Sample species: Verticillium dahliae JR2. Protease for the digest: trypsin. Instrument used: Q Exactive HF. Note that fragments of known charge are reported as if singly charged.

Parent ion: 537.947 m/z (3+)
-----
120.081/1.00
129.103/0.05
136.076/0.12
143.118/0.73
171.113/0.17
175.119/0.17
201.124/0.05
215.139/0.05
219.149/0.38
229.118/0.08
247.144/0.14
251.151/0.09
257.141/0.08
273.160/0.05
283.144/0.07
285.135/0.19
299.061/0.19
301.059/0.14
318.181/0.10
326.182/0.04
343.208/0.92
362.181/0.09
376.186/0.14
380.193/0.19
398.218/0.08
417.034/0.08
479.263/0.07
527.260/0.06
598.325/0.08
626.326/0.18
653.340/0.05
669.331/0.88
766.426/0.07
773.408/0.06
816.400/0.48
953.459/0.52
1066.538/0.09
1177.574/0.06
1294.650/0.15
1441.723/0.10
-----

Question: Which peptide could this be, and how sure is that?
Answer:
1. GLFVEIHFPNDPAR (0.99)

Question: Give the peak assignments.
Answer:
* 120.08 = F immonium
* 343.21 = y3
* 669.33 = y6
* 143.12 = a2
* 953.46 = y8
* 816.40 = y7
* 219.15 = int FV-28
* 380.19 = int EIH
* 285.14 = int HF
* 175.12 = y1
* 171.11 = b2
* 1294.65 = y11
* 376.19 = int FVE
* 247.14 = int FV
* 1441.72 = y12
* 318.18 = b3
* 362.18 = int EIH-18
* 251.15 = int IH
* 1066.54 = y9
* 398.22 = int IHF
* 257.14 = int HF-28
* 229.12 = int VE
* 479.26 = int VEIH
* 527.26 = int EIHF
* 1177.57 = y10-18
* 201.12 = int VE-28
* 326.18 = y3-17

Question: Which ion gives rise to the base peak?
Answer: The ion F immonium accounts for m/z 120.081: the immonium ion of phenylalanine.

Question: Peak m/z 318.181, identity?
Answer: Peak m/z 318.181 -> b3: the first 3 residues (GLF), charge 1+.

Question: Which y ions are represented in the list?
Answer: y1, y3, y6, y7, y8, y9, y11 and y12.

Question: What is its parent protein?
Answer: Fatty acid synthase subunit beta (VDGE_00631, A0A444S966), residues 1254 to 1267 (other genes whose proteins hold it: 1).